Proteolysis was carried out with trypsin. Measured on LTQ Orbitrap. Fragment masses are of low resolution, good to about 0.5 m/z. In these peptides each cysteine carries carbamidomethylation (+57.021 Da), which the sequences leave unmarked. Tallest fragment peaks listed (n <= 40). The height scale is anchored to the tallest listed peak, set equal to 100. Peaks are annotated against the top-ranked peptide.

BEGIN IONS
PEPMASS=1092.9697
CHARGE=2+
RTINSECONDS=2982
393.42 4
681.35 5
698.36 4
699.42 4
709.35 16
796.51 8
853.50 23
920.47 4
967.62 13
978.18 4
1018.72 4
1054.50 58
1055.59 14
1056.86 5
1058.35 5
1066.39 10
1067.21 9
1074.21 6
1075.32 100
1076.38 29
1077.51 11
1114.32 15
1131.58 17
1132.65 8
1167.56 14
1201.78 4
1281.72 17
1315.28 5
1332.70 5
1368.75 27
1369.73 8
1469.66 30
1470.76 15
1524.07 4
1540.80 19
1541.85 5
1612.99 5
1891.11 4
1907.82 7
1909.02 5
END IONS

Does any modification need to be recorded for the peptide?
No modification to report.

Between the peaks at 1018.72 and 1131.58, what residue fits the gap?
The two peaks differ by 112.86; this matches leucine or isoleucine (L/I), residue mass 113.08.

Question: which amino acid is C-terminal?
Lysine, K.

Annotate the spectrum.
ion	m/z
y_3+	393.42
y_6+	709.35
y_7+	796.51
y_8+	853.50
y_9+	967.62
y_10+	1054.50
y_11+	1167.56
y_12+	1281.72
y_13+	1368.75
y_14+	1469.66
y_15+	1540.80
y_18++	920.47
y_19++	978.18
b_10+	1018.72
b_11+	1131.58
b_13+	1332.70
b_19+	1907.82
b_7-H2O+	698.36
b_12-NH3+	1201.78
y_10+ iso1	1055.59
b_11+ iso1	1132.65
y_13+ iso1	1369.73
y_14+ iso1	1470.76
y_15+ iso1	1541.85
b_19+ iso1	1909.02

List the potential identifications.
TEDNNAATSNISNGSSTQDMK
ID confidence: high, 99%

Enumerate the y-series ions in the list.
y3, y6, y7, y8, y9, y10, y11, y12, y13, y14, y15, y18 and y19.

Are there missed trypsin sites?
No, none.

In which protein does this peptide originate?
THO complex subunit HPR1 (HPR1, P17629), residues 732 to 752.

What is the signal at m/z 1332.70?
m/z 1332.70 is identified as b_13+, representing the first 13 residues (TEDNNAATSNISN), charge 1+.